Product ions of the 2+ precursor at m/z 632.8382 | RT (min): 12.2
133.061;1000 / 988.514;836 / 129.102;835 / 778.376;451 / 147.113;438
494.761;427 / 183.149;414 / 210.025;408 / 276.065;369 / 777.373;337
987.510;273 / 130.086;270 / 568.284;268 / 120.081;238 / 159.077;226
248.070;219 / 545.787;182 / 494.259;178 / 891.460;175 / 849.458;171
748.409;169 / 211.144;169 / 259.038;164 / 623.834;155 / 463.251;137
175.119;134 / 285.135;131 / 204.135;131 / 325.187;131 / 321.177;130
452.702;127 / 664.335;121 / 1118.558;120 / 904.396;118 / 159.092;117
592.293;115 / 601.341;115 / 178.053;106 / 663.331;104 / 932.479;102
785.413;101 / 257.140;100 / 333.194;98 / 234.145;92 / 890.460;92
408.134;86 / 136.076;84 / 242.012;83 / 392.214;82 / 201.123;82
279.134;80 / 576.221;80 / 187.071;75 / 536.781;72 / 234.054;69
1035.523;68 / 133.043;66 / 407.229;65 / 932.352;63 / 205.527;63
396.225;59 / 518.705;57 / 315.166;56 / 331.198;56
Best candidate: ELRKEEFWK 90%
PTMs: none; Chemical formula: C59H89N15O16; Error: +0.5 ppm; Share of listed intensity explained: 20%; Residues the ladder does not order: E1-E6
Peaks accounted for:
y1+ 147.113
y2+ 333.194
b6+ 785.413
b7+ 932.479
b8+ 1118.558
y1-H2O+ 129.102
y1-NH3+ 130.086
precursor-H2O++ 623.834
Imm-F 120.081
Imm-W 159.092
Probably co-isolated: DC(cam)PLNAEAASSK/2 at m/z 631.79, with y2+ 234.145, b2+ 276.065, y3+ 321.177, y4+ 392.214, y5+ 463.251, y6+ 592.293, y7+ 663.331, y8+ 777.373, y9+ 890.460, y10+ 987.510

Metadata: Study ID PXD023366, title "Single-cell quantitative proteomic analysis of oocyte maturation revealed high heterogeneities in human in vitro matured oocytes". Organism(s): Homo sapiens. Sample details: material: oocyte (single cell); time: metaphase II; treatment: in vivo maturation. Protease for the digest: trypsin. These are HCD spectra acquired on Q Exactive HF.